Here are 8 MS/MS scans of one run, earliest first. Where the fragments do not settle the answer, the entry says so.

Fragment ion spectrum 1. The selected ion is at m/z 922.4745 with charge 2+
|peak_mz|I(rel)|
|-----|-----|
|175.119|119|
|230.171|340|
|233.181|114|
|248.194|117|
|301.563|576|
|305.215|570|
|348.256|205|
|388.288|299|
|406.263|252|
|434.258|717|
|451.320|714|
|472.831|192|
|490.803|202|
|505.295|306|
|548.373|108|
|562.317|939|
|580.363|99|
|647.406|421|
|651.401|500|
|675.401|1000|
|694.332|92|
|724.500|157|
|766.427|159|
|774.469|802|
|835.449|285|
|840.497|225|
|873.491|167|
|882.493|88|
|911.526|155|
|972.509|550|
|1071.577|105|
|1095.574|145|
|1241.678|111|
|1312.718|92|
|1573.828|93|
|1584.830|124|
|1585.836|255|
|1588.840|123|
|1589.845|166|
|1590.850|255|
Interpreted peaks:
m/z 451.320: y1
m/z 580.363: y2
m/z 651.401: y3
m/z 766.427: y4
m/z 434.258: b1
m/z 505.295: b2
m/z 562.317: b3
m/z 675.401: b4
m/z 774.469: b5
m/z 911.526: b6
m/z 835.449: y5-H3PO4
m/z 972.509: y6-H3PO4
m/z 1071.577: y7-H3PO4
m/z 1241.678: y9-H3PO4
m/z 1312.718: y10-H3PO4
m/z 1095.574: b8-H3PO4
m/z 406.263: a1
m/z 647.406: a4
m/z 873.491: parent-H3PO4^2+
m/z 305.215: cleaved tag
Assignment: (tmtpro)-EAGIVHS(ph)DAEK(tmtpro) 99%
Formula: C64[13C]14H129N16[15N]4O28P
Precursor mass error: -1.6 ppm

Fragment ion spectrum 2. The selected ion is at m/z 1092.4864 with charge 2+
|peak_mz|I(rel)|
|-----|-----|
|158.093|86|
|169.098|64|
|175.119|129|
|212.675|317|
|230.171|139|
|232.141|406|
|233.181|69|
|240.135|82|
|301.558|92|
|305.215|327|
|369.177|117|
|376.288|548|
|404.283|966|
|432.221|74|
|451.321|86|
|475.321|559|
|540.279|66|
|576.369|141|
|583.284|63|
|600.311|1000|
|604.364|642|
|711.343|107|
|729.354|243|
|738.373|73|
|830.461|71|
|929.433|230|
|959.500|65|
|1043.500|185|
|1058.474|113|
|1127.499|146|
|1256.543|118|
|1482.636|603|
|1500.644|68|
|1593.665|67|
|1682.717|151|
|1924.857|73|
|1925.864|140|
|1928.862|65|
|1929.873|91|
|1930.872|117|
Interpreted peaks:
m/z 175.119: y1
m/z 232.141: y2
m/z 432.221: y4
m/z 600.311: y6
m/z 729.354: y7
m/z 929.433: y9
m/z 1058.474: y10
m/z 404.283: b1
m/z 475.321: b2
m/z 604.364: b3
m/z 830.461: b5
m/z 959.500: b6
m/z 158.093: y1-NH3
m/z 583.284: y6-NH3
m/z 711.343: y7-H2O
m/z 1127.499: y11-H3PO4
m/z 1256.543: y12-H3PO4
m/z 1482.636: y14-H3PO4
m/z 1682.717: y16-H3PO4
m/z 376.288: a1
m/z 576.369: a3
m/z 1043.500: parent-H3PO4^2+
m/z 169.098: PA internal
m/z 240.135: PAA internal
m/z 369.177: EPAA internal
m/z 305.215: cleaved tag
Assignment: (tmtpro)-VAEPEES(ph)EAEEPAAEGR 99%
Formula: C81[13C]7H140N21[15N]2O39P
Precursor mass error: -0.4 ppm

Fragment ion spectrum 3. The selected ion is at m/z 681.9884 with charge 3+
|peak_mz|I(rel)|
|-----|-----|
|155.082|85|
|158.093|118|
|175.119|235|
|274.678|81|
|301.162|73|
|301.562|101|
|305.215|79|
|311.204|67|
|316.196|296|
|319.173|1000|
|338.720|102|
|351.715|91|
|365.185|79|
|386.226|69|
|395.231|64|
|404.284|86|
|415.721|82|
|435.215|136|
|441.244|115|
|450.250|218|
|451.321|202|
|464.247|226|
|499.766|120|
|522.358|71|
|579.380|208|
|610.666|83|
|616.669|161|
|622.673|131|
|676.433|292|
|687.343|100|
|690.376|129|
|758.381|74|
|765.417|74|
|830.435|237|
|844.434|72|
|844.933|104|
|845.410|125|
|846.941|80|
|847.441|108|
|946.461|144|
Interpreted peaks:
m/z 175.119: y1
m/z 319.173: y3
m/z 274.678: b2^2+
m/z 365.185: b3^2+
m/z 158.093: y1-NH3
m/z 301.162: y3-H2O
m/z 687.343: y7-H3PO4
m/z 758.381: y8-H3PO4
m/z 845.410: y9-H3PO4
m/z 946.461: y10-H3PO4
m/z 316.196: b3-H3PO4^2+
m/z 351.715: b4-H3PO4^2+
m/z 395.231: b5-H3PO4^2+
m/z 435.215: b5-H2O^2+
m/z 305.215: cleaved tag
Assignment: (tmtpro)-SRT(ph)ASLTSAAS(ph)IDGSR 75%; (tmtpro)-S(ph)RTASLTSAAS(ph)IDGSR 15%; (tmtpro)-SRT(ph)ASLTSAASIDGS(ph)R 5%

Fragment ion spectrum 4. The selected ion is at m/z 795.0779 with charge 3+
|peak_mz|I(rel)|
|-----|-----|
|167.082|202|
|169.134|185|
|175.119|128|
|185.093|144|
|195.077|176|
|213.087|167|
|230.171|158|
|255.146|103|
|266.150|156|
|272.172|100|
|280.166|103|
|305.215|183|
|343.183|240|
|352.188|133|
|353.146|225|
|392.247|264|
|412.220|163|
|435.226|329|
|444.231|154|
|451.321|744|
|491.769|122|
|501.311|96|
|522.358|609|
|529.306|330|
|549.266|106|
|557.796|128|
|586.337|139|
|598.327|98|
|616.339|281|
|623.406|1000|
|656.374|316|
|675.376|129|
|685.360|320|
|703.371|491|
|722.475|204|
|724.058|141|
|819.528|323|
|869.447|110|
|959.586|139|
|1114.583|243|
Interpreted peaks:
m/z 451.321: y1
m/z 522.358: y2
m/z 623.406: y3
m/z 722.475: y4
m/z 819.528: y5
m/z 392.247: b1
m/z 529.306: b2
m/z 616.339: b3
m/z 703.371: b4
m/z 352.188: b4^2+
m/z 444.231: b6^2+
m/z 1114.583: b8
m/z 557.796: b8^2+
m/z 959.586: y7-H3PO4
m/z 586.337: y9-H3PO4^2+
m/z 598.327: b3-H2O
m/z 685.360: b4-H2O
m/z 343.183: b4-H2O^2+
m/z 869.447: b6-H2O
m/z 435.226: b6-H2O^2+
m/z 491.769: b7-H2O^2+
m/z 501.311: a2
m/z 675.376: a4
m/z 167.082: SP-H2O internal
m/z 185.093: SP internal
m/z 213.087: PD internal
m/z 412.220: PSLN internal
m/z 305.215: cleaved tag
Assignment: (tmtpro)-SHSSPSLNPDAS(ph)PVTAK(tmtpro) 99%
Formula: C87[13C]14H166N23[15N]4O36P
Precursor mass error: +1.7 ppm

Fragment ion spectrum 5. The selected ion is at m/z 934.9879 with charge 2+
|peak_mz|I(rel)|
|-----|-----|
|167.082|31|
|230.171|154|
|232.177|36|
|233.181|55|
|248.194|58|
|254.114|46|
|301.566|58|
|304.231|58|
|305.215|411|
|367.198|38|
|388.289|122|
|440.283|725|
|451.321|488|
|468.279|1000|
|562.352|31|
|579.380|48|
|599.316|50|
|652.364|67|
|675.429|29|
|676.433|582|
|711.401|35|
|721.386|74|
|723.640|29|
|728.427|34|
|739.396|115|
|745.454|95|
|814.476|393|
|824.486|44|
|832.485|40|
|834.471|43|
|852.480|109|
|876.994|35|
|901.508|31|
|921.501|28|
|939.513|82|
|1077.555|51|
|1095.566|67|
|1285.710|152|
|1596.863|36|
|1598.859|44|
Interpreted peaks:
m/z 451.321: y1
m/z 579.380: y2
m/z 676.433: y3
m/z 468.279: b1
m/z 652.364: b3
m/z 739.396: b4
m/z 852.480: b5
m/z 939.513: b6
m/z 562.352: y2-NH3
m/z 745.454: y4-H3PO4
m/z 832.485: y5-H3PO4
m/z 721.386: b4-H2O
m/z 834.471: b5-H2O
m/z 921.501: b6-H2O
m/z 1095.566: b8-H3PO4
m/z 440.283: a1
m/z 711.401: a4
m/z 824.486: a5
m/z 305.215: cleaved tag
Assignment: (tmtpro)-YPSSISSS(ph)PQK(tmtpro) 90%; (tmtpro)-YPSSISS(ph)SPQK(tmtpro) 5%
Formula: C67[13C]14H132N15[15N]4O28P
Precursor mass error: +1.8 ppm

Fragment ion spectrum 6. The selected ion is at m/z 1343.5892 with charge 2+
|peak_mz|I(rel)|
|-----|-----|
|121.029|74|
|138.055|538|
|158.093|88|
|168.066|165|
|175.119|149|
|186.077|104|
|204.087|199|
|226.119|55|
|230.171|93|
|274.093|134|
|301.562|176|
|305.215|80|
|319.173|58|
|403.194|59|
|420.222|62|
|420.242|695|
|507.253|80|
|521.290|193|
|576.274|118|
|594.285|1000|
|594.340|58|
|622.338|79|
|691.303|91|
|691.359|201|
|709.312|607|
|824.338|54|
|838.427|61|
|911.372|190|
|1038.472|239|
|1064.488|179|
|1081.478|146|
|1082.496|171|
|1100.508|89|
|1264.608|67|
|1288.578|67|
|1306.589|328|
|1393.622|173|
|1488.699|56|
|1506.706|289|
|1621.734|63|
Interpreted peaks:
m/z 175.119: y1
m/z 319.173: y3
m/z 420.222: y4
m/z 507.253: y5
m/z 594.285: y6
m/z 709.312: y7
m/z 824.338: y8
m/z 911.372: y9
m/z 1081.478: y11
m/z 1306.589: y13
m/z 1393.622: y14
m/z 1506.706: y15
m/z 1621.734: y16
m/z 420.242: b1
m/z 521.290: b2
m/z 622.338: b3
m/z 158.093: y1-NH3
m/z 403.194: y4-NH3
m/z 576.274: y6-H2O
m/z 691.303: y7-H2O
m/z 1288.578: y13-H2O
m/z 1488.699: y15-H2O
m/z 691.359: b4-H3PO4
m/z 838.427: b5-H3PO4
m/z 1082.496: b7-H3PO4
m/z 594.340: a3
m/z 226.119: PQ internal
m/z 305.215: cleaved tag
Assignment: (tmtpro)-DTTS(ph)FEDISPQGISDDSSTGSR 98%
Formula: C100[13C]7H170N27[15N]2O49P
Precursor mass error: +0.9 ppm

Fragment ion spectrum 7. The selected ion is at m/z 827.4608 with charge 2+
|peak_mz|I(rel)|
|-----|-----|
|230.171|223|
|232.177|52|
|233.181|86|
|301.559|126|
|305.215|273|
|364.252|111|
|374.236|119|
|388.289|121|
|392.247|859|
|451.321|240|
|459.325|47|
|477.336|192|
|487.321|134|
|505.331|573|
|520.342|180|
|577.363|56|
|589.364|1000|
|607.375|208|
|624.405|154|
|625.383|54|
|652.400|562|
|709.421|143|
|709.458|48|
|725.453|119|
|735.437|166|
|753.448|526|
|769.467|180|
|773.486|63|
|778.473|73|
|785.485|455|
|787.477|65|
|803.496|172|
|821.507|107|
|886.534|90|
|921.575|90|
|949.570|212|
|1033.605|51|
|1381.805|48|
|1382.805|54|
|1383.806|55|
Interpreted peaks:
m/z 451.321: y1
m/z 392.247: b1
m/z 505.331: b2
m/z 652.400: b3
m/z 753.448: b4
m/z 949.570: b6
m/z 520.342: y2-H3PO4
m/z 607.375: y3-H3PO4
m/z 803.496: y5-H3PO4
m/z 487.321: b2-H2O
m/z 735.437: b4-H2O
m/z 364.252: a1
m/z 477.336: a2
m/z 624.405: a3
m/z 725.453: a4
m/z 921.575: a6
m/z 778.473: parent-H3PO4^2+
m/z 305.215: cleaved tag
Assignment: (tmtpro)-SIFTPVSS(ph)K(tmtpro) 90%; (tmtpro)-SIFTPVS(ph)SK(tmtpro) 10%
Formula: C60[13C]14H123N12[15N]4O23P
Precursor mass error: +2.1 ppm

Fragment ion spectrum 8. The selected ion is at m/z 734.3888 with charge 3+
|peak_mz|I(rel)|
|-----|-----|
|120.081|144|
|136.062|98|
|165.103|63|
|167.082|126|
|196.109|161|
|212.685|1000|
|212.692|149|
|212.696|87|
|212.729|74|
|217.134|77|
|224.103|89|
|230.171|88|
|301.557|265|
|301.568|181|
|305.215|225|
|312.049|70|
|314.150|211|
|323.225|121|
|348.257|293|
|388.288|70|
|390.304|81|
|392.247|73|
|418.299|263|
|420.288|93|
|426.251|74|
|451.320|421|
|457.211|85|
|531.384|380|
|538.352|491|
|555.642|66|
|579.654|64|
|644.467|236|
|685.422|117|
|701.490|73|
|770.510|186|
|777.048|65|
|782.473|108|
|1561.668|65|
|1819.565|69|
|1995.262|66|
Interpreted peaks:
m/z 451.320: y1
m/z 538.352: y2
m/z 685.422: y3
m/z 782.473: y4
m/z 418.299: b1
m/z 531.384: b2
m/z 644.467: b3
m/z 701.490: b4
m/z 426.251: y5-H3PO4^2+
m/z 770.510: b5-H3PO4
m/z 390.304: a1
m/z 120.081: imm. F
m/z 305.215: cleaved tag
Assignment: (tmtpro)-LLLGS(ph)PSSLS(ph)PFSK(tmtpro) 85%
Formula: C82[13C]14H161N17[15N]4O32P2
Precursor mass error: +0.1 ppm

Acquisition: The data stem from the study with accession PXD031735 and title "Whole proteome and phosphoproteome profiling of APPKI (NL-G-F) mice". The sample comes from Mus musculus. Recorded for this sample: material: brain. Protein digestion was performed with trypsin. Peptides were fragmented with HCD and the spectra were recorded on Q Exactive HF.